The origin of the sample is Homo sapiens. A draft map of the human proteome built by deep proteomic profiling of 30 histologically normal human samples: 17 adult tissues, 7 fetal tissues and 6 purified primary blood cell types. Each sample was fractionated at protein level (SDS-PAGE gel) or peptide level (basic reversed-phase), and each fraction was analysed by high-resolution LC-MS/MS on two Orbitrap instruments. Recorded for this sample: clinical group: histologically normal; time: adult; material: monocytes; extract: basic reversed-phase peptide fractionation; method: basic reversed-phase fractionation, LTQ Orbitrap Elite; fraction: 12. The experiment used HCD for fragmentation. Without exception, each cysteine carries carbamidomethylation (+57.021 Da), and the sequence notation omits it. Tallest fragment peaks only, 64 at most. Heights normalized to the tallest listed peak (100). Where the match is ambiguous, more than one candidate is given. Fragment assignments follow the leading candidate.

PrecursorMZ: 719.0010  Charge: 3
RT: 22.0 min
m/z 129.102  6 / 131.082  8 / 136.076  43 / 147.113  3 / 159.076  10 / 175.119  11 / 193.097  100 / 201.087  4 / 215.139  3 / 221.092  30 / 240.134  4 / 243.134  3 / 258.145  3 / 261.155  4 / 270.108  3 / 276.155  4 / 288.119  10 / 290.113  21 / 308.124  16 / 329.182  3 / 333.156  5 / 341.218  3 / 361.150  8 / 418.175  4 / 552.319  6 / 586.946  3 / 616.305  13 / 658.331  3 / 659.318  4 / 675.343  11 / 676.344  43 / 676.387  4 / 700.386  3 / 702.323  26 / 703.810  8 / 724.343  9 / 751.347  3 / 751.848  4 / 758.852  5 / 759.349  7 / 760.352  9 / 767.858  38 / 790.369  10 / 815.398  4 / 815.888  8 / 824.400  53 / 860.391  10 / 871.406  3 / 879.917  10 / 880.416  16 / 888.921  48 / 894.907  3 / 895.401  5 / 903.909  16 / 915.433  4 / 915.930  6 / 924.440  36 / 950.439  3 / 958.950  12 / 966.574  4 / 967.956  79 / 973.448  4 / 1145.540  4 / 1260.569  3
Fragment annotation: 147.11 [y1 +K], 276.16 [y2 +E], 675.34 [y5 +RNE], 790.37 [y6 +D], 616.31 [y10(2+)], 724.34 [y12(2+) +SE], 767.86 [y13(2+) +S], 824.40 [y14(2+) +L], 888.92 [y15(2+) +E], 924.44 [y16(2+) +A], 967.96 [y17(2+) +S], 221.09 [b2 +GY], 308.12 [b3 +S], 129.10 [y1-H2O], 258.15 [y2-H2O], 758.85 [y13-H2O(2+)], 759.35 [y13-NH3(2+)], 815.40 [y14-H2O(2+)], 815.89 [y14-NH3(2+)], 879.92 [y15-H2O(2+)], 880.42 [y15-NH3(2+)], 915.43 [y16-H2O(2+)], 915.93 [y16-NH3(2+)], 958.95 [y17-H2O(2+)], 290.11 [b3-H2O], 361.15 [b4-H2O], 193.10 [a2], 131.08 [internal-SA-CO], 159.08 [internal-SA], 201.09 [internal-AE], 215.14 [internal-EL-CO], 243.13 [internal-EL], 270.11 [internal-SAE-H2O], 288.12 [internal-SAE], 136.08 [imm Y]
Candidates, best first: {"GYSAELSSEGIRDDRNEEK": "99%"}
Modified residues: none
Chemical formula: C87H139N27O37
Error: -0.6 ppm
Observed mass: 2153.981 Da